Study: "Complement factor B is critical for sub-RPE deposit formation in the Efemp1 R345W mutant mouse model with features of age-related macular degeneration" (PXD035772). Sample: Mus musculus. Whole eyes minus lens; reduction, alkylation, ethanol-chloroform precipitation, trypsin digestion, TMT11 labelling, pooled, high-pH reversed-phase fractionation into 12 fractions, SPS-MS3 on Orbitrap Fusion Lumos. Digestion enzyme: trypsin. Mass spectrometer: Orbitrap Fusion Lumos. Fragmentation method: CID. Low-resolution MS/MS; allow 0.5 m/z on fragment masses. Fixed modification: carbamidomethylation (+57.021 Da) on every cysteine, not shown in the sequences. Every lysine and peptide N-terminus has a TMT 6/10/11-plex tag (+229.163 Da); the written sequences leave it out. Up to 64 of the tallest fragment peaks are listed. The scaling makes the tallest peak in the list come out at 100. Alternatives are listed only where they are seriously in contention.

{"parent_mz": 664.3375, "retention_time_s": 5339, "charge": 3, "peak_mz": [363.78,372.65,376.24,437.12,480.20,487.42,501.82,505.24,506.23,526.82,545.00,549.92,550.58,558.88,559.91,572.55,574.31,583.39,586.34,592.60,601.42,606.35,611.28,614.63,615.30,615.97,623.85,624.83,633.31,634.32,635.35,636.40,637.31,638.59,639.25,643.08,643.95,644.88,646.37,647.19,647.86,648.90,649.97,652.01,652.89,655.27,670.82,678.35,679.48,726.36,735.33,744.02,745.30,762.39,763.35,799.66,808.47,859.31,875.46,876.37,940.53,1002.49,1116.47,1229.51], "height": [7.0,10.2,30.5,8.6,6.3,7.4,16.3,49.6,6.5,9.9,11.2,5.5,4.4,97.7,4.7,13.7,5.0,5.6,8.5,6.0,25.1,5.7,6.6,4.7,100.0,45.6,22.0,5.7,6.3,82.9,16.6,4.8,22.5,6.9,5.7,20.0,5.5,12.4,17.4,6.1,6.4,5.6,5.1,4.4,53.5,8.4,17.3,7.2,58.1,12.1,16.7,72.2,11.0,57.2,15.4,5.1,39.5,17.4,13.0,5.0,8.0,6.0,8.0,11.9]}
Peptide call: LHMDM[Oxidation]ENLQEEK, 0.99
Chemical formula: C78[13C]8H141N19[15N]2O28S2
Monoisotopic mass: 1989.9905 Da
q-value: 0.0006
From protein: Sarcolemmal membrane-associated protein (Slmap, Q3URD3)
Residues: 572-583
Stretches of unproven order: L1-H2
Marked peaks: 615.30 (b8^2+); 558.88 (b7^2+); 634.32 (y3); 744.02 (b10^2+); 679.48 (b9^2+); 762.39 (y4); 505.24 (y2); 808.47 (b11^2+); 376.24 (y1); 670.82 (b9-NH3^2+ or b9-H2O^2+); 735.33 (b10-NH3^2+ or b10-H2O^2+); 635.35 (y3 iso1); 501.82 (b6^2+); 763.35 (y4 iso1); 875.46 (y5); 726.36 (b4); 1229.51 (b8); 745.30 (y4-NH3); 437.12 (b5^2+); 1116.47 (b7); 363.78 (b4^2+); 611.28 (b3); 506.23 (y2 iso1); 633.31 (y8^2+); 480.20 (b2); 1002.49 (b6); 606.35 (b8-H2O^2+); 583.39 (a3); 876.37 (y5 iso1)